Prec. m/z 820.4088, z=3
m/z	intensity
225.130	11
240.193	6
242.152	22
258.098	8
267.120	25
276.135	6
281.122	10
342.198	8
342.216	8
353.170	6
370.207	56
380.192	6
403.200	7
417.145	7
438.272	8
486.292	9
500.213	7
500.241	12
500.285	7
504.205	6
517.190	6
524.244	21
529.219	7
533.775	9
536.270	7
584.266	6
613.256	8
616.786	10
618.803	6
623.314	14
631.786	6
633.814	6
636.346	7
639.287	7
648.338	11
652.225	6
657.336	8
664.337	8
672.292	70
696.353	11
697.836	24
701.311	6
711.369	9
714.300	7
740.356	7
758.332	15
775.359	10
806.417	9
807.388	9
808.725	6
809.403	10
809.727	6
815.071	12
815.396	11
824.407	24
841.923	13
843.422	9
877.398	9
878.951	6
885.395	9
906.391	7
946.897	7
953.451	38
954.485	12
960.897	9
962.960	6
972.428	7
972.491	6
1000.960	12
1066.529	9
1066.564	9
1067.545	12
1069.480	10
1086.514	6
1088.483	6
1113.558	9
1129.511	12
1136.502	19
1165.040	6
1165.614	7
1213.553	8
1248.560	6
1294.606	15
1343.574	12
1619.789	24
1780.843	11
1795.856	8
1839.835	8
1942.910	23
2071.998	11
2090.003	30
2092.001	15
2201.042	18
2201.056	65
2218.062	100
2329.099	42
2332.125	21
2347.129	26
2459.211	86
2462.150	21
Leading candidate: LQQFFNHTMFVLEQEEYKK
ID confidence: 0.99
Mods: none; Calculated monoisotopic mass: 2458.1991 Da; Mass error: +2.2 ppm; Share of listed intensity explained: 37%; Bonds covered: 10 of 18; Residues whose order the peaks leave open: L1-Q2, N6-F10, Y17-K19
Annotation: {"b2": 242.15, "a3": 342.22, "b3": 370.21, "y3": 438.27, "b4-NH3": 500.24, "y8^2": 533.78, "a5": 636.35, "b10-NH3^2": 639.29, "y10-NH3^2": 648.34, "b5": 664.34, "y5": 696.35, "y6-H2O": 806.42, "y6-NH3": 807.39, "b13-H2O^2": 809.40, "y6": 824.41, "y7": 953.45, "y15-H2O^2": 962.96, "y8": 1066.53, "b9-H2O": 1129.51, "y18-NH3^2": 1165.04, "y9": 1165.61, "b10": 1294.61, "y14": 1795.86, "y15": 1942.91, "y16-H2O": 2072.00, "y16": 2090.00, "y17-NH3": 2201.04, "y17": 2218.06, "y18-NH3": 2329.10}

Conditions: Digestion of the proteins employed trypsin. Tandem mass spectra were obtained on timsTOF Pro.